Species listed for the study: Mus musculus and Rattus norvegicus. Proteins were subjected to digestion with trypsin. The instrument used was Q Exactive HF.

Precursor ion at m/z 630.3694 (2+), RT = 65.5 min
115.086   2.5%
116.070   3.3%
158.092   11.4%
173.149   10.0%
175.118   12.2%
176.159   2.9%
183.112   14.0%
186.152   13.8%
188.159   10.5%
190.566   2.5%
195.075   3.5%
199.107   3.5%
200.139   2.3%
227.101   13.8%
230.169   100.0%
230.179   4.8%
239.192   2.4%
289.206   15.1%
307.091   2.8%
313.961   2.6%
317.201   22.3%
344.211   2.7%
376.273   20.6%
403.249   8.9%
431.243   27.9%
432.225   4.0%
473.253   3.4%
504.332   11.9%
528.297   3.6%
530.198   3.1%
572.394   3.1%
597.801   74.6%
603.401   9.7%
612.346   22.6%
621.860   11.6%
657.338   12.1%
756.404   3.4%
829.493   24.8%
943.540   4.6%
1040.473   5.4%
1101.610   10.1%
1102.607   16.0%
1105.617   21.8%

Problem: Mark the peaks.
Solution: 230.169 -> intact tag; 431.243 -> b2; 829.493 -> y5; 317.201 -> b1; 376.273 -> y1; 289.206 -> a1; 657.338 -> b4; 504.332 -> y2; 621.860 -> p-NH3++; 603.401 -> y3; 403.249 -> a2; 943.540 -> y6; 528.297 -> b3; 756.404 -> b5

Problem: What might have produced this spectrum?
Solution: [TMT6plex]-SNPEVQK[TMT6plex], probability 0.99